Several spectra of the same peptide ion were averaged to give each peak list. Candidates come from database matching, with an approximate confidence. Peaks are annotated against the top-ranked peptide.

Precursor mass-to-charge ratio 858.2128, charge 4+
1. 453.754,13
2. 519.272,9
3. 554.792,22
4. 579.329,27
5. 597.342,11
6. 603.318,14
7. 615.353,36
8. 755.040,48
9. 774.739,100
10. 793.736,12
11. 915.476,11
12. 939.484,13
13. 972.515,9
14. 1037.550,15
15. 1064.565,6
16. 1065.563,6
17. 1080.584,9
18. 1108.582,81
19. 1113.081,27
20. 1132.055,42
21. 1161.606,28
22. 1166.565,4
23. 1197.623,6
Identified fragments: 774.739 is y(21)+++; 1108.582 is b(10)+; 615.353 is b(5)+; 1161.606 is y(21)++; 1113.081 is y(20)++; 579.329 is y(11)++; 554.792 is b(10)++; 1037.550 is b(9)+; 603.318 is b(11)++; 453.754 is b(8)++; 915.476 is y(16)++; 597.342 is b(5)-H2O+; 519.272 is b(9)++; 1080.584 is a(10)+; 1064.565 is y(19)++
First choice: RLPFTPPPMAPPGQLYQPFHPPPSPLPPSLR (0.90)
Monoisotopic mass: 3428.8220 Da
Protein: Rubisco accumulation factor 1, chloroplastic (RAF1, B4FR29)
Position in protein: 58-88
Protein's organism: Zea mays
Residues whose order the peaks leave open: R1-T5, G13-L15, Y16-H20, P21-R31

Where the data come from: The sample comes from Zea mays. The technique used to fragment the peptides was CID.